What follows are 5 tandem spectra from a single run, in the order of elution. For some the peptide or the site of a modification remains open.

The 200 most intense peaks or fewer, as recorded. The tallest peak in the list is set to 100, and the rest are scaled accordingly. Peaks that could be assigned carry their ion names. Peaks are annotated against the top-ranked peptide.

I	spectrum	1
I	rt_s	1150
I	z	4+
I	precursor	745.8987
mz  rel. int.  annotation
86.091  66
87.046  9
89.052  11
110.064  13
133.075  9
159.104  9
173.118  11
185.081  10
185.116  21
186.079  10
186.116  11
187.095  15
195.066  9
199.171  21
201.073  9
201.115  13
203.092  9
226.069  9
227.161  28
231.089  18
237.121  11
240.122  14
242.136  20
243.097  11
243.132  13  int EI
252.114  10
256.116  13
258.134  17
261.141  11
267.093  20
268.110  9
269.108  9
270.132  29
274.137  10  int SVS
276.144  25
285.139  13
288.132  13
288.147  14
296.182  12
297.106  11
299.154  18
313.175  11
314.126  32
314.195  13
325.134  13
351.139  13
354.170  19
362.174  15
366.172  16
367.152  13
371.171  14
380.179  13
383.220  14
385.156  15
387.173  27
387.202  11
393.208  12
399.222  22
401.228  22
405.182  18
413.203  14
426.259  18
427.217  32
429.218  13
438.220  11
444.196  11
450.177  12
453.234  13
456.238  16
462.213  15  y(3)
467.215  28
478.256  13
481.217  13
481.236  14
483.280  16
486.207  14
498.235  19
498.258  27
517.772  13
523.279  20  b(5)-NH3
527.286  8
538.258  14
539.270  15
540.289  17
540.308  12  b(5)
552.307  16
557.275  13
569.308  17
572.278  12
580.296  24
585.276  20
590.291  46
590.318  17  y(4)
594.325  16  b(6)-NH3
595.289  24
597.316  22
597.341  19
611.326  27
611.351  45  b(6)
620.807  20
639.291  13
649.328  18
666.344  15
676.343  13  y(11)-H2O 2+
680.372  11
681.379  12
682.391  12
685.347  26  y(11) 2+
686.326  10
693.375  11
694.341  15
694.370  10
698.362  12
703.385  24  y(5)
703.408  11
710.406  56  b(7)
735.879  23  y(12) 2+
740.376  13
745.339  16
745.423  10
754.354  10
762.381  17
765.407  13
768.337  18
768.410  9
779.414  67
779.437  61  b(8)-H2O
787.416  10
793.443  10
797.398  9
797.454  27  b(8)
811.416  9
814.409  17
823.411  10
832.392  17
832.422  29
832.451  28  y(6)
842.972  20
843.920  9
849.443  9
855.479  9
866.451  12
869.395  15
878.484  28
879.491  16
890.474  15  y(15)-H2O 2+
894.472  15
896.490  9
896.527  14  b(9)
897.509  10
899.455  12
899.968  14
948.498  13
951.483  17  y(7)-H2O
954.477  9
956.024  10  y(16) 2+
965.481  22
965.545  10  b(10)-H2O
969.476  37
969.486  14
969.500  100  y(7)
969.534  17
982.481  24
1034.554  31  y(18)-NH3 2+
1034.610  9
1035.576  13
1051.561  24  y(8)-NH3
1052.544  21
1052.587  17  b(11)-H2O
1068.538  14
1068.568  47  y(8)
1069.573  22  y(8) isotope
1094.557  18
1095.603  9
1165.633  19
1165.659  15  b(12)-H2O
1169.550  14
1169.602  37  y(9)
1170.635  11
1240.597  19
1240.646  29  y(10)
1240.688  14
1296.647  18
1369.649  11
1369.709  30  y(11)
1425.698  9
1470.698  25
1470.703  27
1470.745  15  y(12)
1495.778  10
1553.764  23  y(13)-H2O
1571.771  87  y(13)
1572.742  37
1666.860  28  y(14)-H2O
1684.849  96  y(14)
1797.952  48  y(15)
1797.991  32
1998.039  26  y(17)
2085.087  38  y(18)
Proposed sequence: IALQNAVSVSSLLLTTEATVHEIKEE[Carbamidomethyl]K - 0.30; else IALQNAVSVSSLLLTTEATVHEIKE[Carbamidomethyl]EK - 0.25; else IALQNAVSVSSLLLTTEATVHEIKEEK[Carbamidomethyl] - 0.10; else IALQNAVSVSSLLLTTEATVHEIK[Carbamidomethyl]EEK - 0.05; else something unlisted - 0.30
The fragments leave the site open.
Observed mass: 2979.566 Da

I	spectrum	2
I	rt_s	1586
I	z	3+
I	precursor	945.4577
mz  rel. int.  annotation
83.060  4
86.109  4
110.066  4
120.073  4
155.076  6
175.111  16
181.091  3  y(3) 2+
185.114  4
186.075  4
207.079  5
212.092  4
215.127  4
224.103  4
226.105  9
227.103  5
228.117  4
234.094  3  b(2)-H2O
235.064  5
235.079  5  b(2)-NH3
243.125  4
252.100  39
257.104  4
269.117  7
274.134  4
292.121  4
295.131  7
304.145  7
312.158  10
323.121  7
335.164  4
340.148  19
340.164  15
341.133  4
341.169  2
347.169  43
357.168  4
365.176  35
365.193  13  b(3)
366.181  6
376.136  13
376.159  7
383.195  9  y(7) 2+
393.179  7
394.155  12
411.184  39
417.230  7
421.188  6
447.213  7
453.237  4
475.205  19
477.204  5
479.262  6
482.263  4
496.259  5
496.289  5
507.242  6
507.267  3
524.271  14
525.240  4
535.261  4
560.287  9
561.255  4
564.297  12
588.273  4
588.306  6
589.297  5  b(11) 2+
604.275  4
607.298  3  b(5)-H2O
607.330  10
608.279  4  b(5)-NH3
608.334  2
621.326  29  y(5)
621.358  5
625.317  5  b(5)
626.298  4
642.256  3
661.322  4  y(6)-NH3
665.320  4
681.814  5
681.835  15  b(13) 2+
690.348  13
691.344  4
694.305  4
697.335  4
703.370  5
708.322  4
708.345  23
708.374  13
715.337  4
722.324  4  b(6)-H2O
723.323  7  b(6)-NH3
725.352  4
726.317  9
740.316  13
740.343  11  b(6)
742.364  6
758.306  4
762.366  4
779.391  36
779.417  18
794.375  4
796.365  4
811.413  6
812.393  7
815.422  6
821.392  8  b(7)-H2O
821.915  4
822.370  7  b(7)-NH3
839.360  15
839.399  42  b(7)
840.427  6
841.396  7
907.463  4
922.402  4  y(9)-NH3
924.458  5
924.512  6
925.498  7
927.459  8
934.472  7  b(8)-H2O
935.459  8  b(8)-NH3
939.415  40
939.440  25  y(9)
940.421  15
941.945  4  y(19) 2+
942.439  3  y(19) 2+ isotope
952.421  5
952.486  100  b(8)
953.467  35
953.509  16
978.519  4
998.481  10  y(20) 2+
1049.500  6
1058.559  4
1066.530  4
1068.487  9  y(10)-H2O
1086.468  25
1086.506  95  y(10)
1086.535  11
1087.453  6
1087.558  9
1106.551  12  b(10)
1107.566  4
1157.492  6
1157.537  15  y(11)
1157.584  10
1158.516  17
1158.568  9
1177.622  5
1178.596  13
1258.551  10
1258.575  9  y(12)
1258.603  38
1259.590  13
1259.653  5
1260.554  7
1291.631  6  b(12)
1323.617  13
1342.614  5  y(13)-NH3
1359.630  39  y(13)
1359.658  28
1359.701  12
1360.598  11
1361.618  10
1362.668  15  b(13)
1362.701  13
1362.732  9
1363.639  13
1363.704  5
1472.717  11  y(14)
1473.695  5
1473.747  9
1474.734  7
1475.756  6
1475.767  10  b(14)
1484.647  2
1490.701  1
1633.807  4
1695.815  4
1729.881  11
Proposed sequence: HNIPYDVLPGANALTTAFCASGFLEGR - 0.98
Bond coverage: 17 of 26; Observed mass: 2833.351 Da

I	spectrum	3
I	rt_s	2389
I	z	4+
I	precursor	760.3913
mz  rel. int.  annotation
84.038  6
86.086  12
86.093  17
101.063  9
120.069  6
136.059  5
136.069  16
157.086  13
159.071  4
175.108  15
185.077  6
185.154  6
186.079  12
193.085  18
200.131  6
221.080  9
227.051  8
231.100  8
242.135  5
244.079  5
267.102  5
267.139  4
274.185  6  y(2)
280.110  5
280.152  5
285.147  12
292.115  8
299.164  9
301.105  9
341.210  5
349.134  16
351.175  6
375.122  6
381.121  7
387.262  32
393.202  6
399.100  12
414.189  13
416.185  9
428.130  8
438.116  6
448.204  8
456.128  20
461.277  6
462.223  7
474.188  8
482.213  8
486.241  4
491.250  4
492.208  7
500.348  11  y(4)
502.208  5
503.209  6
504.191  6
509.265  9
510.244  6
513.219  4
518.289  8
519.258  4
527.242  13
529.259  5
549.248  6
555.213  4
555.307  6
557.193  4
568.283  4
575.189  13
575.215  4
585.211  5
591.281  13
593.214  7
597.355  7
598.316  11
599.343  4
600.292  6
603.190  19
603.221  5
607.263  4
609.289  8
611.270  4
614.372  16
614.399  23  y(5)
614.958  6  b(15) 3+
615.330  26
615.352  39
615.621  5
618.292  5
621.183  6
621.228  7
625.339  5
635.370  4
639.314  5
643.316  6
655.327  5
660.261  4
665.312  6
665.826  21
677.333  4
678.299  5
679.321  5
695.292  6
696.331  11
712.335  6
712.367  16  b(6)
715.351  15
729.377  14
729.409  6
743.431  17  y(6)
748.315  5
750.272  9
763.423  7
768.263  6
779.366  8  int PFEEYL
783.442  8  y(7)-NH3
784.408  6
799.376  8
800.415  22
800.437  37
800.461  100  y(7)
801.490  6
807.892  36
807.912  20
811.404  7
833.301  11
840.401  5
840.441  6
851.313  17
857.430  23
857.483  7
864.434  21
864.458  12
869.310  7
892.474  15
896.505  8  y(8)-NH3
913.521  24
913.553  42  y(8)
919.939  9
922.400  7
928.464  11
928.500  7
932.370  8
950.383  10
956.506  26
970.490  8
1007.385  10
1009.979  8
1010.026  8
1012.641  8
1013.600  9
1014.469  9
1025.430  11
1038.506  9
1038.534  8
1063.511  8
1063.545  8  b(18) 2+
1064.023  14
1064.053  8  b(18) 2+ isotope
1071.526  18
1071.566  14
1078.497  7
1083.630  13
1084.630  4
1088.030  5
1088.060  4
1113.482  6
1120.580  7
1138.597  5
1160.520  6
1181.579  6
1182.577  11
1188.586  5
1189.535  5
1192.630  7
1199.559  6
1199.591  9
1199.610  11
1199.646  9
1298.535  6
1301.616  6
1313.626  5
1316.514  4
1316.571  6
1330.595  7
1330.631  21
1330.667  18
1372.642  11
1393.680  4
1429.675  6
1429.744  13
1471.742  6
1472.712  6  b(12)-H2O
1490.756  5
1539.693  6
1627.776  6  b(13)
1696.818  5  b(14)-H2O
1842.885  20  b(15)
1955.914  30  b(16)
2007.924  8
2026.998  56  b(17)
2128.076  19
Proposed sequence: [Carbamidomethyl]-SPLDNKPFEEYLHSQIAVIGENILVR - 0.30; else something unlisted - 0.70
Observed mass: 3037.536 Da

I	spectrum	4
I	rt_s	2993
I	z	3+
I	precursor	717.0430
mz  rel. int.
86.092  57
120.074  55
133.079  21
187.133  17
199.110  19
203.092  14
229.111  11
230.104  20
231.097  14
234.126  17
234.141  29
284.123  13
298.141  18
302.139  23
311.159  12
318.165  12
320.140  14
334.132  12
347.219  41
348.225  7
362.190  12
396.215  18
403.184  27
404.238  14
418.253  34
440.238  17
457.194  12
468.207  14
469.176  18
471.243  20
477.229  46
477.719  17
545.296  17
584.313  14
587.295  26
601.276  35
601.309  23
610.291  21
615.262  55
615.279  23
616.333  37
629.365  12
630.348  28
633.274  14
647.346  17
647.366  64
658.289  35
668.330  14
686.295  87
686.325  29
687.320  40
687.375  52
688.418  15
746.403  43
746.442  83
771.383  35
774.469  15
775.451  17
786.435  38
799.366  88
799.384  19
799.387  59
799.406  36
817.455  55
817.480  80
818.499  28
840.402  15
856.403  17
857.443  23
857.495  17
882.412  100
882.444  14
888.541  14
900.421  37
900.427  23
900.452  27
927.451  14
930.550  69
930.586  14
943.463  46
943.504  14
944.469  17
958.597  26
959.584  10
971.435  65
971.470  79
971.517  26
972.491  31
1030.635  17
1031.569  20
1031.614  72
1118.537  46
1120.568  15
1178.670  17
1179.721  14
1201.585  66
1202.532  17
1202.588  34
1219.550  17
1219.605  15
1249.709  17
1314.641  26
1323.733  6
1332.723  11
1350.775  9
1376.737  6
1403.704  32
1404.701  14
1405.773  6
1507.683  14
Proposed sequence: no peptide assigned
Observed mass: 2148.107 Da

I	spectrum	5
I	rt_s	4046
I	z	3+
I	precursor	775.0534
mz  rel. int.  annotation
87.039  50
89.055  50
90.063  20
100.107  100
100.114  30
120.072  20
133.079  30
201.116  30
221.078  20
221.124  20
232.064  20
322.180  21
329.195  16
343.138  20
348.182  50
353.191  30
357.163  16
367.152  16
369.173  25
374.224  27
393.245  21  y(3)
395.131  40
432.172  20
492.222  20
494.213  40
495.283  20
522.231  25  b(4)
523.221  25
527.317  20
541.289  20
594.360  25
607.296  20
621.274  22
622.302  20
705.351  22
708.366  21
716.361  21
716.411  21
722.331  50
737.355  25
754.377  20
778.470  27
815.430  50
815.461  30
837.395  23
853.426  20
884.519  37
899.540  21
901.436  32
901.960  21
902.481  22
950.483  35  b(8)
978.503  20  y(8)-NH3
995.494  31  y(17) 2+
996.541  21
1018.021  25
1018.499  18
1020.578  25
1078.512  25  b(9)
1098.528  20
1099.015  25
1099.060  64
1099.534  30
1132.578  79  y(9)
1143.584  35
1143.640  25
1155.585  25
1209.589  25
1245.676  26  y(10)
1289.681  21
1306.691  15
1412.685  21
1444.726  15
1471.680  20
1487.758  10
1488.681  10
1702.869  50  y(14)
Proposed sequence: [Carbamidomethyl]-LYGMVTLDQIHEIMQTFVK - 0.35; else something unlisted - 0.65
Observed mass: 2322.138 Da

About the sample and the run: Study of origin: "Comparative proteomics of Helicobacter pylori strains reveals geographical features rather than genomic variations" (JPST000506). Recorded for this sample: organism: Helicobacter pylori. Enzyme used for proteolysis: trypsin.